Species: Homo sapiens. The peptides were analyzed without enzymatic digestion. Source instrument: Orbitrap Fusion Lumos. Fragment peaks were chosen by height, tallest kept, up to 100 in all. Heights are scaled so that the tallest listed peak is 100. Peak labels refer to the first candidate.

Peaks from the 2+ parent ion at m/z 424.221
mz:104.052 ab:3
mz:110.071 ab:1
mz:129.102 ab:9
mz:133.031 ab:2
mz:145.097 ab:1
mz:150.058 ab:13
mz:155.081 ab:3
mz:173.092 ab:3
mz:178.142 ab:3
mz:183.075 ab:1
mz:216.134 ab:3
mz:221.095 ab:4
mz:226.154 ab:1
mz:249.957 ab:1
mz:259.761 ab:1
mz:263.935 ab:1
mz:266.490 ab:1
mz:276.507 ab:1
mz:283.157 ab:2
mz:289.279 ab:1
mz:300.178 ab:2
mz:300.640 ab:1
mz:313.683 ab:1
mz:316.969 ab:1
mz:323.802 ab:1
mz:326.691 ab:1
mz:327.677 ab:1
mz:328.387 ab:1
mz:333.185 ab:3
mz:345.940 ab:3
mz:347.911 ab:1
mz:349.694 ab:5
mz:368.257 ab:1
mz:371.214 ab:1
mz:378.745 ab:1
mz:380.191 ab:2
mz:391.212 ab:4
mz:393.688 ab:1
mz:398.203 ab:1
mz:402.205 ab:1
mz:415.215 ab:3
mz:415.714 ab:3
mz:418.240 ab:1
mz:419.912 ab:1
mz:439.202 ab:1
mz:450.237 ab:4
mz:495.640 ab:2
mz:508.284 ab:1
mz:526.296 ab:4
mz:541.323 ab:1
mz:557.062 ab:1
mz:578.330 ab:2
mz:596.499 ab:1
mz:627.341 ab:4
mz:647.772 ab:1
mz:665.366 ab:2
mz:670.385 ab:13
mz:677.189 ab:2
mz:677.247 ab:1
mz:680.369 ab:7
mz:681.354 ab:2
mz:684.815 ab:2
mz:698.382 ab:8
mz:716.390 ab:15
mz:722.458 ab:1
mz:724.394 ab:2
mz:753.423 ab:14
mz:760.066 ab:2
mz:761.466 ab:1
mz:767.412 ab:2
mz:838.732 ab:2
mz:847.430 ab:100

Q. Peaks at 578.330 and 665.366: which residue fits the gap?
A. They sit 87.036 apart, and that matches serine (S) (residue mass 87.032).

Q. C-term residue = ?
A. Methionine, i.e. M.

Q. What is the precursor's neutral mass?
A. A neutral mass of 846.427 Da follows from (m/z − 1.00728) × 2.

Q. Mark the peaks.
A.
150.06  y1 +M
221.10  y2 +A
450.24  y4 +KT
578.33  y5 +K
665.37  y6 +S
333.19  y6²⁺
183.08  b2 +(pyro)-QA
398.20  b4 +SK
526.30  b5 +K
627.34  b6 +T
698.38  b7 +A
349.69  b7²⁺
380.19  b4-H2O
508.28  b5-H2O
680.37  b7-H2O
681.35  b7-NH3
155.08  a2
670.39  a7
415.22  p-H2O²⁺
847.43  p
104.05  M immonium

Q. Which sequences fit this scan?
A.
* (pyro)-QASKKTAM (99%)

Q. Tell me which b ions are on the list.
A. b2, b4, b5, b6 and b7.

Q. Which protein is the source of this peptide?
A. Large ribosomal subunit protein eL24 (RPL24, P83731), residues 120 to 127.

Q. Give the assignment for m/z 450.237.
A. The ion at m/z 450.237 is y4, corresponding to the last 4 residues (KTAM), charge 1+.

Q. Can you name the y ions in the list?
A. y1, y2, y4, y5 and y6.